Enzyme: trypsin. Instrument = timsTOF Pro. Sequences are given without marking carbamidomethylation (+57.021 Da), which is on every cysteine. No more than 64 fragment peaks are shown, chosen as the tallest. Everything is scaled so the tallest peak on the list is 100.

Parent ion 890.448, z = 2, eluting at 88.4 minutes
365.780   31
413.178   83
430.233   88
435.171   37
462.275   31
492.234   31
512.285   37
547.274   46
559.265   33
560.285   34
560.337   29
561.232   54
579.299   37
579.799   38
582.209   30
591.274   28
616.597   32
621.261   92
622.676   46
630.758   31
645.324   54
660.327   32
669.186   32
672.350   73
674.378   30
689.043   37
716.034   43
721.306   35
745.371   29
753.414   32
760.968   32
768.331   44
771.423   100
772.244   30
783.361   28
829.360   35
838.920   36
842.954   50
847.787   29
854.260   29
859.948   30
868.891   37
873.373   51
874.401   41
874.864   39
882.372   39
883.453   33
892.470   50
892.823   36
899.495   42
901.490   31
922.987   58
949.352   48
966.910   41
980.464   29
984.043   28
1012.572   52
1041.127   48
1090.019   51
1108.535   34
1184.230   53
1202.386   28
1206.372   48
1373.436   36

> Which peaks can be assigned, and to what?
- y7, 771.42
- b5, 621.26
- y4, 430.23
- y6, 672.35
- y9, 1012.57
- b6, 768.33
- y8, 899.50
- b9, 1108.54
- y7-H2O, 753.41
- b4, 492.23

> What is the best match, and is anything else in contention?
#1 (pyro)-QPPWEFLQVLEPGTR 0.99

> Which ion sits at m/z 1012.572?
The m/z 1012.572 peak is y9, meaning the last 9 residues (LQVLEPGTR), charge 1+.

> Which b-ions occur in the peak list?
b4, b5, b6 and b9.

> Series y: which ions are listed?
y4, y6, y7, y8 and y9.

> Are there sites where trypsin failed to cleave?
No.